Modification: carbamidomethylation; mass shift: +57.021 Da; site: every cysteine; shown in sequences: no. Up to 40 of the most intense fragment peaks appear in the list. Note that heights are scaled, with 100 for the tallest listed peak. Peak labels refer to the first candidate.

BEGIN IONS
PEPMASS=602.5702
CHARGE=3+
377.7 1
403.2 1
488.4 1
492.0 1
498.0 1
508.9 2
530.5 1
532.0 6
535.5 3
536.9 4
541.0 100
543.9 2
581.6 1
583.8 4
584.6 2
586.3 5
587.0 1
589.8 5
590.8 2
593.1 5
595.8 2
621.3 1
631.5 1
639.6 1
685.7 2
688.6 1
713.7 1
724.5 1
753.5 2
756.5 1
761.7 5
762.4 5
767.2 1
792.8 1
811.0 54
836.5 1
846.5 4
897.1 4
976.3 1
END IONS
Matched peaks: 541.0 [y13+++] | 811.0 [y13++] | 586.3 [y4] | 846.5 [y14++]
Sequences that fit:
1. GGAPEVEDHDNVDS[+79.9663]ER, 0.90
Chemical formula: C68H105N22O34P
Theoretical neutral mass: 1804.6901 Da
Share of listed intensity explained: 68%
Backbone bonds with an ion: 3 of 15
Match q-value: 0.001
Neutral mass: 1804.689 Da

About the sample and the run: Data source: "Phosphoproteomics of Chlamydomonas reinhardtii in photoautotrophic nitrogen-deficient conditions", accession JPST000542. Phosphopeptide-enriched digests of Chlamydomonas cells analysed by LC-MS/MS on an LTQ Orbitrap. Experimental condition: organism: Chlamydomonas reinhardtii; material: cells; medium: photoautotrophic, nitrogen-deficient, air with 5% CO2. Peptides were generated by digestion with trypsin. Acquisition instrument: LTQ Orbitrap. Fragments were measured at unit resolution, so match them within 0.5 m/z.